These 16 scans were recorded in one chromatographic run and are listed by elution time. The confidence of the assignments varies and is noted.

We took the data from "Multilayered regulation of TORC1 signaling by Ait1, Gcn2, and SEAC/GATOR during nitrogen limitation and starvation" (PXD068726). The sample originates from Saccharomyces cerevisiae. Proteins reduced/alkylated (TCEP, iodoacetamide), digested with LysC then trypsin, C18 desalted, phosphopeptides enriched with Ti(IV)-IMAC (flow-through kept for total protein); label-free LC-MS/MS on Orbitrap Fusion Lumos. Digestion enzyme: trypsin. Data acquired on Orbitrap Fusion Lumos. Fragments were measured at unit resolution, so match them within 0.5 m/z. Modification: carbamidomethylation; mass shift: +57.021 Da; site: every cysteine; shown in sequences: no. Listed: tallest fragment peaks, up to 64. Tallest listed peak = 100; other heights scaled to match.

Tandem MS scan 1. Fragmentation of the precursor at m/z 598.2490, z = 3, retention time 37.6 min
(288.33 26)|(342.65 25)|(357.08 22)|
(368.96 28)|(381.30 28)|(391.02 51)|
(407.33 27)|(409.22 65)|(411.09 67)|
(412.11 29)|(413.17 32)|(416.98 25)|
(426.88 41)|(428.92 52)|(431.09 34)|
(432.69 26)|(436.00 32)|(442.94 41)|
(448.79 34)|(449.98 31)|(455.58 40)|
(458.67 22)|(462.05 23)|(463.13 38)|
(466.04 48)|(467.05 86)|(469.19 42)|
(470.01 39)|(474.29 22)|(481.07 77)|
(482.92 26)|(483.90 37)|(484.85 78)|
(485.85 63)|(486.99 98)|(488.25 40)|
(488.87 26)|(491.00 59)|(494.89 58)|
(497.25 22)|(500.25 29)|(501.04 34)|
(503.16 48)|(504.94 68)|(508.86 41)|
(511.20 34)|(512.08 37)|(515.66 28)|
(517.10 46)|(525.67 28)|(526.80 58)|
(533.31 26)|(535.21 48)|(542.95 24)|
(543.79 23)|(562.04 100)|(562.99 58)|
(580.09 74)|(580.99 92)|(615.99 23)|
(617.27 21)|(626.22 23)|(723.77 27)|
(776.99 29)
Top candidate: no reliable match
Measured neutral mass: 1791.725 Da

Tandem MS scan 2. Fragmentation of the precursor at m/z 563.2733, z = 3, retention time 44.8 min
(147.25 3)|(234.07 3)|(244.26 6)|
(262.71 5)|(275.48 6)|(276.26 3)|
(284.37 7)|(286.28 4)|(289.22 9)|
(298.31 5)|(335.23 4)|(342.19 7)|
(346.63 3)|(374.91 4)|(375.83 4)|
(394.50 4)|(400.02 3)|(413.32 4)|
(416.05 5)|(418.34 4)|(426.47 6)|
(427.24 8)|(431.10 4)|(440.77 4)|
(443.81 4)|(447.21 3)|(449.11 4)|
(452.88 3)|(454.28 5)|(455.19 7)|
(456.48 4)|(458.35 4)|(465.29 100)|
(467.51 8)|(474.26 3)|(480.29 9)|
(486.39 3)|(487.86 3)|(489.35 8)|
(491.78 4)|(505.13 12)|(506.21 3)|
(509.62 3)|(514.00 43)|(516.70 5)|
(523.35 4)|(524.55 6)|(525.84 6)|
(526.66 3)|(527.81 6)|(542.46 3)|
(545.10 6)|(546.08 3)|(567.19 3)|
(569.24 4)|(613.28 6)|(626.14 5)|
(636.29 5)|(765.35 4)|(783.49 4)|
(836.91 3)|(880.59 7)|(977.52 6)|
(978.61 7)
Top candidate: RKSST[Phospho]APDEISTSTK (less likely) / RKS[Phospho]STAPDEISTSTK (less likely) / RKSS[Phospho]TAPDEISTSTK (less likely)
Localization is not certain.
Measured neutral mass: 1686.798 Da
Ions assigned, taking the likeliest candidate:
y1	147.25
y3	335.23
y5	523.35
y6	636.29
y7	765.35
y8²⁺	440.77
y9	977.52
y9²⁺	489.35
y5-H2O	505.13
y9-H2O²⁺	480.29
b6-H3PO4	613.28
b8-H3PO4²⁺	413.32

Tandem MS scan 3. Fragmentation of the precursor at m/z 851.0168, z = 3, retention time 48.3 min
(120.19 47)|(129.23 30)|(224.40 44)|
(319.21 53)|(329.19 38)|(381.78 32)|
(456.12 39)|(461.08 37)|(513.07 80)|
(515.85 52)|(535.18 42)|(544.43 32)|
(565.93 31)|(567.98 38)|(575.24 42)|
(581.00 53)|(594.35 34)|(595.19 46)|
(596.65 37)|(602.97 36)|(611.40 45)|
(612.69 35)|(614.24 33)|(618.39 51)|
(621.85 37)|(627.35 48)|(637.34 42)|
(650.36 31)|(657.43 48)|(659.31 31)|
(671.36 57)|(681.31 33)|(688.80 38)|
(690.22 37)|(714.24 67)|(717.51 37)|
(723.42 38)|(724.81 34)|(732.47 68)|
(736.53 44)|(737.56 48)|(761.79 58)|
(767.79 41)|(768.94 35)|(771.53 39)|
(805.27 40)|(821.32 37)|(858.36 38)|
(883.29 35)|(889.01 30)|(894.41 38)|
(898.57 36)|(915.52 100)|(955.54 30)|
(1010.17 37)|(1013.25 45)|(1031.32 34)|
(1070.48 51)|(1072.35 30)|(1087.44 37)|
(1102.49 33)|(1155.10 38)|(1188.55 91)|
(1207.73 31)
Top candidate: unknown
Measured neutral mass: 2550.029 Da

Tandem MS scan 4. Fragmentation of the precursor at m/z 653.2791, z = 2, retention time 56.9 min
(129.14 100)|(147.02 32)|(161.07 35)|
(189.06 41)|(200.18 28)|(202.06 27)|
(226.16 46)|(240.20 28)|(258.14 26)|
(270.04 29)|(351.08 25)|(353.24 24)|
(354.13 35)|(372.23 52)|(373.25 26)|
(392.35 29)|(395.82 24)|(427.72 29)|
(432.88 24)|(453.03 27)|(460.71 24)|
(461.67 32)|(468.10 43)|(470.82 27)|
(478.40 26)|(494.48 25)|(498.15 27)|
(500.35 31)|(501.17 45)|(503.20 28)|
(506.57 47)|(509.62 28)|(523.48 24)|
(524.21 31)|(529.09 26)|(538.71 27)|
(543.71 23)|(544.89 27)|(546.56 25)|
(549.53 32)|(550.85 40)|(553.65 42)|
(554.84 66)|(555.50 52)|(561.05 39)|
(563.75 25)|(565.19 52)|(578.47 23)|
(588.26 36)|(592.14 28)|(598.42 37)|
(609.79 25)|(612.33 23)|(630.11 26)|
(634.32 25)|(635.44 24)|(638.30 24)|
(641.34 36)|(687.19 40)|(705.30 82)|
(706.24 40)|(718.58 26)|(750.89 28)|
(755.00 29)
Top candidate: STSNLAS[Phospho]PM[Oxidation]SSK (highly likely)
Theoretical neutral mass: 1304.5319 Da
Mass error: +9.0 ppm
Measured neutral mass: 1304.544 Da
Residues whose order the peaks leave open: S3-L5, A6-S7, M9-S11
Ions assigned:
y1	147.02
y4	468.10
y5	565.19
y11²⁺	609.79
b2	189.06
b5	503.20
y6-H3PO4	634.32
y7-H3PO4	705.30
b3-H2O	258.14
a2	161.07
y7-H3PO4 isotope	706.24

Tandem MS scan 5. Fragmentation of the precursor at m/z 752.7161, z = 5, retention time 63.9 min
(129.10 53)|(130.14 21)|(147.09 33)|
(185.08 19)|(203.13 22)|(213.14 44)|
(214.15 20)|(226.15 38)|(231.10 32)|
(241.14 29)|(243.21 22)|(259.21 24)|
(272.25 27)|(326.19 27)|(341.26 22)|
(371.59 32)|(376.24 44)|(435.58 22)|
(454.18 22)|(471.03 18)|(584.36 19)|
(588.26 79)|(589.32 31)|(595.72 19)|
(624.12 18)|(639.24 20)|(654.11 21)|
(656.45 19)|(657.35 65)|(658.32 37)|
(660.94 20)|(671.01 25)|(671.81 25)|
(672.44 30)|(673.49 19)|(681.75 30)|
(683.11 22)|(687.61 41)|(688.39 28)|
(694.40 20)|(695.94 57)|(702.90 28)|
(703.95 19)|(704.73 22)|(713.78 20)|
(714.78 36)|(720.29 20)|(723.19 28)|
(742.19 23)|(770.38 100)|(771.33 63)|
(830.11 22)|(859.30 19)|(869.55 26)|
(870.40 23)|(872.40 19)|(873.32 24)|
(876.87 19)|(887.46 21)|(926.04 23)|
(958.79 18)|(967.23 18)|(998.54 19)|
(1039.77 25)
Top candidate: SDNKPDIVEEETEENKEDDSNNDKEST[Phospho]PDNDK (more likely than not) / SDNKPDIVEEETEENKEDDSNNDKES[Phospho]TPDNDK (less likely)
Localization is not certain.
Measured neutral mass: 3758.544 Da
Ions assigned, taking the likeliest candidate:
y1	147.09
y3	376.24
y5	588.26
b2	203.13
b6	657.35
b7	770.38
b8	869.55
b9	998.54
y1-H2O	129.10
b2-H2O	185.08
y8-H3PO4 or y15²⁺	887.46
y5 isotope	589.32
b6 isotope	658.32
b7 isotope	771.33

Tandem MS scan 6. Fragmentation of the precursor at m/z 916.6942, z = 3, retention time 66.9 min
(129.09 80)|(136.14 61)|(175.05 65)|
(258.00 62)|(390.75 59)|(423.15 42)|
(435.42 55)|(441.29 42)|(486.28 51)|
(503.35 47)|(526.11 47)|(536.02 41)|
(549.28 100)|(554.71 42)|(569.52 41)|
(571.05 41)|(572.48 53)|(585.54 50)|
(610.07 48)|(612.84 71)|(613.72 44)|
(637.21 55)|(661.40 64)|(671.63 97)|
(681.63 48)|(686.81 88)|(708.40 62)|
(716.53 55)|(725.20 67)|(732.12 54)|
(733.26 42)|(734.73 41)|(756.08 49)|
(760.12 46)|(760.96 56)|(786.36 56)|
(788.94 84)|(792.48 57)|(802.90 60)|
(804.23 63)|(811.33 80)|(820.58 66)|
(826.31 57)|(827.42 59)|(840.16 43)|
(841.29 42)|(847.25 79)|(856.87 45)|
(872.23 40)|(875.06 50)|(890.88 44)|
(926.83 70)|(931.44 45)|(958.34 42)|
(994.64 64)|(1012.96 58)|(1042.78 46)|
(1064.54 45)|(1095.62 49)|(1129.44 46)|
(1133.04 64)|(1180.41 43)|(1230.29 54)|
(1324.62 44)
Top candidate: no confident match
Measured neutral mass: 2747.061 Da

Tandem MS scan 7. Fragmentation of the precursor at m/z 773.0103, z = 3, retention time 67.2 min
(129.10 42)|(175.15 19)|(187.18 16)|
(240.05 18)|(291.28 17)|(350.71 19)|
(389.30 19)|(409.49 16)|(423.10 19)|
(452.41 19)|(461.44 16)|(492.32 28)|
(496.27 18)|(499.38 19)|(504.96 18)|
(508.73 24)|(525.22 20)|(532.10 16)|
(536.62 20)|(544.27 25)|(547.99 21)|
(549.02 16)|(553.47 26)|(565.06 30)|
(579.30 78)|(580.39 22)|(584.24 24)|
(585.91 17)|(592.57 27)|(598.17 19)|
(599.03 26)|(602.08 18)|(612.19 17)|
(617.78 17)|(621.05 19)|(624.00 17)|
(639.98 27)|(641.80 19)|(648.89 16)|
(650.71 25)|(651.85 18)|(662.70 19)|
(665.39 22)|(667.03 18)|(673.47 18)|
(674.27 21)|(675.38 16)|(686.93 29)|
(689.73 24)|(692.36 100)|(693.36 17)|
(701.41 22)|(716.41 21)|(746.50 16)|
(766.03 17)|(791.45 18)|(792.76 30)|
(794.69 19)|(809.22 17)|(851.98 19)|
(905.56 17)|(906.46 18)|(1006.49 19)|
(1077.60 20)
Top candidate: VSS[Phospho]GNDKNDNEATNVLSNSGSK (more likely than not) / VS[Phospho]SGNDKNDNEATNVLSNSGSK (less likely)
Localization is not certain.
Measured neutral mass: 2316.009 Da
Ions assigned, taking the likeliest candidate:
y3	291.28
y5	492.32
y6	579.30
y7	692.36
y8	791.45
y9	905.56
y10	1006.49
y11	1077.60
b2	187.18
b5	525.22
b9²⁺	499.38
b11²⁺	621.05
y1-H2O	129.10
y6 isotope	580.39
y7 isotope	693.36

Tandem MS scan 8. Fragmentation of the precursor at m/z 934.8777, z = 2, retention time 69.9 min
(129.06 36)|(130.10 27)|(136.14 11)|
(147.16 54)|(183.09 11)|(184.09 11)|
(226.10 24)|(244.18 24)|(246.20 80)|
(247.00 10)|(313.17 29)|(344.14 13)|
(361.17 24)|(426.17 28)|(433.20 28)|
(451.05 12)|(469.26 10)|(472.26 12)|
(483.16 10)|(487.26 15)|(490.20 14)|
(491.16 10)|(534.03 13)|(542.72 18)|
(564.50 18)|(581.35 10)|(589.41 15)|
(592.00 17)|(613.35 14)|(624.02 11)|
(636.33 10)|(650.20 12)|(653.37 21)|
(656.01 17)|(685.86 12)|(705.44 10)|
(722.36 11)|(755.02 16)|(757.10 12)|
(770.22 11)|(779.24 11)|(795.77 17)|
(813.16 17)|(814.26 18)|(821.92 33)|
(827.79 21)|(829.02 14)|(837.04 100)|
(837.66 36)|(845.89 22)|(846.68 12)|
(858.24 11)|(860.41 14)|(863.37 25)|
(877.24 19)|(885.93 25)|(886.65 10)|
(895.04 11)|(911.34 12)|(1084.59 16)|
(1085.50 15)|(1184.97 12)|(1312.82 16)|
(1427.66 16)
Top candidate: RS[Phospho]SIGSQDSS[Phospho]DVEDVK (about even) / RS[Phospho]SIGSQDS[Phospho]SDVEDVK (less likely) / RSS[Phospho]IGSQDSS[Phospho]DVEDVK (less likely) / RSS[Phospho]IGSQDS[Phospho]SDVEDVK (less likely)
Localization is not certain.
Measured neutral mass: 1867.741 Da
Ions assigned, taking the likeliest candidate:
y1	147.16
y2	246.20
y3	361.17
y4	490.20
y5	589.41
b5	581.35
b8	911.34
b13²⁺	755.02
y3-NH3	344.14
y4-H2O	472.26
y8-H3PO4	860.41
b2-H3PO4	226.10
b3-H3PO4	313.17
b4-H3PO4	426.17
b5-H3PO4	483.16
b6-H2O	650.20
b7-NH3	779.24
a1	129.06
precursor-H3PO4²⁺	885.93

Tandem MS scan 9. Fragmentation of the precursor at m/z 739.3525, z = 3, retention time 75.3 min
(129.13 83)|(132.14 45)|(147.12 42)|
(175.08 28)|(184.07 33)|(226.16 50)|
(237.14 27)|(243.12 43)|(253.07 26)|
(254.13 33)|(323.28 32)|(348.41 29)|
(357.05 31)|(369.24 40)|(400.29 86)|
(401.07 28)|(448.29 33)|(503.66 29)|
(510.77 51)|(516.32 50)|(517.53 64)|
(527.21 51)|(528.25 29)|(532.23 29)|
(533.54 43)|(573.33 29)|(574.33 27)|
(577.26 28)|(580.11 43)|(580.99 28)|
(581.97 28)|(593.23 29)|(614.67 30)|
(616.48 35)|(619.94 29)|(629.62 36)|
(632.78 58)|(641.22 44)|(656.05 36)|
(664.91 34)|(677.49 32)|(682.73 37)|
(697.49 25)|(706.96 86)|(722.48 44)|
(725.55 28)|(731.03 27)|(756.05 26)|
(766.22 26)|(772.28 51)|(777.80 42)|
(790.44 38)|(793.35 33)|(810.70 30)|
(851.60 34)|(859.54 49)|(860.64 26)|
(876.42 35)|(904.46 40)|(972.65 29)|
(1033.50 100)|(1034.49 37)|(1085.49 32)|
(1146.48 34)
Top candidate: RPDYEENELLSQKVS[Phospho]SNK (more likely than not) / RPDYEENELLSQKVSS[Phospho]NK (less likely)
Localization is not certain.
Measured neutral mass: 2215.036 Da
Ions assigned, taking the likeliest candidate:
y1	147.12
y3	348.41
b2	254.13
b3	369.24
b4	532.23
b6	790.44
b7	904.46
b8	1033.50
b8²⁺	517.53
b9	1146.48
b14²⁺	851.60
y5-H3PO4	516.32
y8-H3PO4	859.54
y9-H3PO4	972.65
b2-NH3	237.14
a2	226.16
y1-H2O or a1	129.13
y12-H3PO4²⁺ or b11-H2O²⁺	664.91
precursor-H3PO4³⁺	706.96
y8-H3PO4 isotope	860.64
b8 isotope	1034.49

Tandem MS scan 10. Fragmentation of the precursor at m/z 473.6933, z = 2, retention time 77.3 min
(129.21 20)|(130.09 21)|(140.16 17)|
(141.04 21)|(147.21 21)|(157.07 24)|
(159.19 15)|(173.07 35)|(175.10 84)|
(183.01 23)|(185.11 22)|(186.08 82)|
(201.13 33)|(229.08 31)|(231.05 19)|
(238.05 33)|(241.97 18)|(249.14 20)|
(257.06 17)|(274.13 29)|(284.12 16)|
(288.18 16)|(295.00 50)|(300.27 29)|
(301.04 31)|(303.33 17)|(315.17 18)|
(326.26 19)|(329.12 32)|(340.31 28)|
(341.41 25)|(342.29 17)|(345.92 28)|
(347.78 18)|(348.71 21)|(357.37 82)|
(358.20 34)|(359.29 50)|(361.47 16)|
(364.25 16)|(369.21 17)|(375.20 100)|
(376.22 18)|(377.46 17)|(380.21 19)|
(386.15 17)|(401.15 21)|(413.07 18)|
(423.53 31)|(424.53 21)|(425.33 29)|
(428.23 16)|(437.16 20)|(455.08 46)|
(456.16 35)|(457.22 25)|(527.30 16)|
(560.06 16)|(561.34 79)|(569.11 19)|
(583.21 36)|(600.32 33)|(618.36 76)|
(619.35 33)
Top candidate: not identified
Measured neutral mass: 945.372 Da

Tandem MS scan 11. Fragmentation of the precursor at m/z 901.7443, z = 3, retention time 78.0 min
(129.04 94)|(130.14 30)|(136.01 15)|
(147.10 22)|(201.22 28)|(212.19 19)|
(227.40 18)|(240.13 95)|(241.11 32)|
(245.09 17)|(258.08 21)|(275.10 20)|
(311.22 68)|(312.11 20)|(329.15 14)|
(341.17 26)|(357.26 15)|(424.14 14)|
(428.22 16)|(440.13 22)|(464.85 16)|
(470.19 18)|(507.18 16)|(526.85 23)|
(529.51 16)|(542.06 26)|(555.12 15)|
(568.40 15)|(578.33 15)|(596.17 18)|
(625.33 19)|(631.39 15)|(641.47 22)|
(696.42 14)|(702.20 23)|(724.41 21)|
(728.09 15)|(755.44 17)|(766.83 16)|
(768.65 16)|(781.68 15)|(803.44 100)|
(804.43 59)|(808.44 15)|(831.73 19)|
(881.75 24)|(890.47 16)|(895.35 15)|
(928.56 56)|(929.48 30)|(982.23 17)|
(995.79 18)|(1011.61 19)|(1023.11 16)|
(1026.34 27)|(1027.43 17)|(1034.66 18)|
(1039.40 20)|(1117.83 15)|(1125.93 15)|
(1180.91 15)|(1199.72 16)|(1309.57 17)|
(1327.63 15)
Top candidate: unassigned
Measured neutral mass: 2702.211 Da

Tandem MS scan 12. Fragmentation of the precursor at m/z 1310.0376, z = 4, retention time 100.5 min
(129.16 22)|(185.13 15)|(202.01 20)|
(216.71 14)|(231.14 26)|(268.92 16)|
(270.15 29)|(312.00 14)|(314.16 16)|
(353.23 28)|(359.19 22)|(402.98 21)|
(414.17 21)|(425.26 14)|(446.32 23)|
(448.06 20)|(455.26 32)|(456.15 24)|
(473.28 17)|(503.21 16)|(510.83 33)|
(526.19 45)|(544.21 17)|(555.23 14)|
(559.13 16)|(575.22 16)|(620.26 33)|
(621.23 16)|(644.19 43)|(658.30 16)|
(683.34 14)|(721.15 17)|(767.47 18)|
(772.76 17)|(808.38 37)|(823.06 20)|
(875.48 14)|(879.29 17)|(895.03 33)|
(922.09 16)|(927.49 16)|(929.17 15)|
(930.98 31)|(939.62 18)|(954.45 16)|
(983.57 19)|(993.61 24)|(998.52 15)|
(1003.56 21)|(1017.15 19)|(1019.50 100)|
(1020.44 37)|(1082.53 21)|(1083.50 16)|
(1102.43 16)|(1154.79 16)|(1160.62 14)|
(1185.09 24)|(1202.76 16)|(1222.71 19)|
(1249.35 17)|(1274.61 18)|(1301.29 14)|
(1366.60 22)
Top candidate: unassigned
Measured neutral mass: 5236.121 Da

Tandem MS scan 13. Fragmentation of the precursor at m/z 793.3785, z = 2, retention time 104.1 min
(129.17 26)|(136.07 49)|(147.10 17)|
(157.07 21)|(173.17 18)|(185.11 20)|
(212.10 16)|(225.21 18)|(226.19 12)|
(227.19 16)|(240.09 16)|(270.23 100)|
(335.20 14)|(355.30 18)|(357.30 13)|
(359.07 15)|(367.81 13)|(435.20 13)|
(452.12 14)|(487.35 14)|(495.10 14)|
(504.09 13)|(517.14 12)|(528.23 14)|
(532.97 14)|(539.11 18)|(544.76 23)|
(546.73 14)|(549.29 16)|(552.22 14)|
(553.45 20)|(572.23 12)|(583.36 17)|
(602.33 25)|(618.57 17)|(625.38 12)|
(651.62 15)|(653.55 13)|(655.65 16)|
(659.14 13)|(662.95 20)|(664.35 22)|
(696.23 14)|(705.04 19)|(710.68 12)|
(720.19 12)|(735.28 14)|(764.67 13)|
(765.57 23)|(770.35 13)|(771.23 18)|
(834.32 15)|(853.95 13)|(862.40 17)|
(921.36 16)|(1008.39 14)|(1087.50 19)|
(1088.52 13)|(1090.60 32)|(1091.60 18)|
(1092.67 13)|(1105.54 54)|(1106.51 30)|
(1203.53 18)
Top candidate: VGILPSSS[Phospho]TDDVTSK (about even) / VGILPSS[Phospho]STDDVTSK (less likely) / VGILPS[Phospho]SSTDDVTSK (less likely) / VGILPSSST[Phospho]DDVTSK (less likely)
Localization is not certain.
Measured neutral mass: 1584.742 Da
Ions assigned, taking the likeliest candidate:
y1	147.10
y3	335.20
y5	549.29
y6	664.35
y10	1106.51
y11	1203.53
y11²⁺	602.33
b2	157.07
b3	270.23
y11-H3PO4	1105.54
a4	355.30
a2 or y1-H2O	129.17

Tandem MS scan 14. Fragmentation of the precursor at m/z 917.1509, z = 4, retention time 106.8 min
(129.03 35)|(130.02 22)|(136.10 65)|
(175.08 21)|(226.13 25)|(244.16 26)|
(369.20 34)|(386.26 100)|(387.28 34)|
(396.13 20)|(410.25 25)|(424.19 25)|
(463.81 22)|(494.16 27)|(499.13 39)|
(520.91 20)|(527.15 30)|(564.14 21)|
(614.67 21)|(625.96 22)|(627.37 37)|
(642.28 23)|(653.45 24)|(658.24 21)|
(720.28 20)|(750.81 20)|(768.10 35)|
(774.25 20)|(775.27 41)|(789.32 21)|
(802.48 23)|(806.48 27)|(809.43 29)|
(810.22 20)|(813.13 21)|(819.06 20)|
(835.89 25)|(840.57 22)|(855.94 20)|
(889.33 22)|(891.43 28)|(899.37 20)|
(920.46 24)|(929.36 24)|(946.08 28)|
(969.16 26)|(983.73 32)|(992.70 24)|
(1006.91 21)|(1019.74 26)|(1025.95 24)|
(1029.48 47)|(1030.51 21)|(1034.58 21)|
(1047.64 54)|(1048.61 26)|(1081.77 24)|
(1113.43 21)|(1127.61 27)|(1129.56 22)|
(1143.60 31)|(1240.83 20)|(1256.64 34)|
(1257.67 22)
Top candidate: NKVEGEENENIPSNDPAYCS[Phospho]YQGTDFQIPNR (less likely) / NKVEGEENENIPSNDPAY[Phospho]CSYQGTDFQIPNR (less likely) / NKVEGEENENIPSNDPAYCSY[Phospho]QGTDFQIPNR (less likely) / NKVEGEENENIPS[Phospho]NDPAYCSYQGTDFQIPNR (less likely)
Localization is not certain.
Measured neutral mass: 3664.574 Da
Ions assigned, taking the likeliest candidate:
y1	175.08
y3	386.26
y5	627.37
y9	1047.64
y18²⁺	1113.43
b9	1029.48
b10	1143.60
b11	1256.64
y3-NH3	369.20
b2-NH3	226.13
imm(Y)	136.10
y3 isotope	387.28
y9 isotope	1048.61
b11 isotope	1257.67

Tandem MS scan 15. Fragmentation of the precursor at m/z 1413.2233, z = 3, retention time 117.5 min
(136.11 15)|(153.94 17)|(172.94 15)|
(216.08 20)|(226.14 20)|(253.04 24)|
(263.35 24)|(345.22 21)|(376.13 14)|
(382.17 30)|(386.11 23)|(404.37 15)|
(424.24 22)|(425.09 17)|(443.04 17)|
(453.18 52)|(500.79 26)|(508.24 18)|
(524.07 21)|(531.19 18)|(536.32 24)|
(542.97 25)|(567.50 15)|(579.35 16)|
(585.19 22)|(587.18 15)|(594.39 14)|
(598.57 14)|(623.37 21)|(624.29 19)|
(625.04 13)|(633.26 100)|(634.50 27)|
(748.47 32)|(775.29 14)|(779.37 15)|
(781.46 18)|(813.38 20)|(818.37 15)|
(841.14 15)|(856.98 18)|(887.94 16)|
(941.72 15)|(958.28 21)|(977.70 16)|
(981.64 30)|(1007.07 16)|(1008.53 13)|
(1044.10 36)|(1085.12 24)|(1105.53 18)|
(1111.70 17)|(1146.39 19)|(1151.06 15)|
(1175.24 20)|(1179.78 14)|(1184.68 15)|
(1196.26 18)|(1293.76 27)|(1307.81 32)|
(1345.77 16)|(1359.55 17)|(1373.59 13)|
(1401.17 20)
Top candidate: DHEAAVASVT[Phospho]AADNDDPM[Oxidation]DIDDTDADT[Phospho]DAENLDPSSQSK (less likely) / DHEAAVAS[Phospho]VTAADNDDPM[Oxidation]DIDDTDADT[Phospho]DAENLDPSSQSK (less likely) / DHEAAVASVTAADNDDPM[Oxidation]DIDDT[Phospho]DADT[Phospho]DAENLDPSSQSK (less likely) / DHEAAVASVT[Phospho]AADNDDPM[Oxidation]DIDDT[Phospho]DADTDAENLDPSSQSK (less likely)
Localization is not certain.
Measured neutral mass: 4236.648 Da
Ions assigned, taking the likeliest candidate:
y5	536.32
y6	633.26
y7	748.47
b2	253.04
b3	382.17
b4	453.18
b5	524.07
b6	623.37
b8	781.46
b10²⁺	531.19
y3-NH3	345.22
y13-H3PO4	1373.59
b12-H3PO4	1105.53
b23-H3PO4²⁺	1184.68

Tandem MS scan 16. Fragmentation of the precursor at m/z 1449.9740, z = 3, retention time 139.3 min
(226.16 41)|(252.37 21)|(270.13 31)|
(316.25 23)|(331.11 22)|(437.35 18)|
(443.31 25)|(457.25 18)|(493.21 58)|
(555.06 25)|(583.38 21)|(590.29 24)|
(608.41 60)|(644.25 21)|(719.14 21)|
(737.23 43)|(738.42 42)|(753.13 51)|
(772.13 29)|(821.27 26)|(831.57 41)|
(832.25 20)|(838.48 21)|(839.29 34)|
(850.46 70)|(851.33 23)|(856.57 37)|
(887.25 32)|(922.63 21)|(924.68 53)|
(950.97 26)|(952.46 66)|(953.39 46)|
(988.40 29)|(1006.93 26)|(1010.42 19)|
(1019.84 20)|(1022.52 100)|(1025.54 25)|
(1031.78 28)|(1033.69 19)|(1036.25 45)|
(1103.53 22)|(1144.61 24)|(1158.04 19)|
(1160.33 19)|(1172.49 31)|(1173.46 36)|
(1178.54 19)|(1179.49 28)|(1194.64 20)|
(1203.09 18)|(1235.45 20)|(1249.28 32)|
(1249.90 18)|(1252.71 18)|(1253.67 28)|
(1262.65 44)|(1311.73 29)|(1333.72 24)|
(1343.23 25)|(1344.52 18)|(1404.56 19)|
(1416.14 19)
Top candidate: DNTGNLSHIPGEWEAT[Phospho]PATASTDVLSNETT[Phospho]EVIEDGSTTK (less likely) / DNTGNLSHIPGEWEAT[Phospho]PATASTDVLSNET[Phospho]TEVIEDGSTTK (less likely) / DNTGNLSHIPGEWEAT[Phospho]PATASTDVLS[Phospho]NETTEVIEDGSTTK (less likely) / DNTGNLSHIPGEWEAT[Phospho]PATAS[Phospho]TDVLSNETTEVIEDGSTTK (less likely)
Localization is not certain.
Measured neutral mass: 4346.900 Da
Ions assigned, taking the likeliest candidate:
y5	493.21
y6	608.41
y7	737.23
y8	850.46
y20²⁺	1103.53
b3	331.11
b8	839.29
b9	952.46
b12	1235.45
y6-H2O	590.29
y12-H3PO4	1262.65
b8-H2O	821.27
b13-NH3	1404.56
y8 isotope	851.33
b9 isotope	953.39